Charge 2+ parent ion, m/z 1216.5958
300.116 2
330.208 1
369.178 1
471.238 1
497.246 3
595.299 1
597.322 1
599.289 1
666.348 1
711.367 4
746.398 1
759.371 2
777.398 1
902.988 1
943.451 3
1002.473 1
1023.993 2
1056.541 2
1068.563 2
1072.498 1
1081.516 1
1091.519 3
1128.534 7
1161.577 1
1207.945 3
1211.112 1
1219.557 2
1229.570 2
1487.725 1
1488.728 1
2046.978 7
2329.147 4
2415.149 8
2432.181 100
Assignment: SIANPDITMFLTGAGANYVSDFK (fairly high)
Modifications: none
Matched intensity: 73%
Cleavages seen: 6 of 22
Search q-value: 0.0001
Source protein: Uncharacterized conserved protein (SAMN05444388_101791, A0A1M6Q3G6)
Position in protein: 74-96
Taxon: Flavobacterium johnsoniae
Observed mass: 2431.177 Da
Residues the ladder does not order: S1-N4, P5-I7, T8-M9, F10-L11, G13-Y18, V19-K23
Peaks accounted for: [(595.299, "y5+"), (1128.534, "y11+"), (1229.570, "y12+"), (2046.978, "y19+"), (1023.993, "y19++"), (711.367, "b7+"), (943.451, "b9+"), (369.178, "b4-NH3+"), (1072.498, "b10-H2O+"), (2432.181, "precursor+")]

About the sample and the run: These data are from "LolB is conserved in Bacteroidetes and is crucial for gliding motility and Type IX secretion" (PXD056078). The sample derives from Flavobacterium johnsoniae. The protease used was trypsin. Spectra were acquired on timsTOF Pro.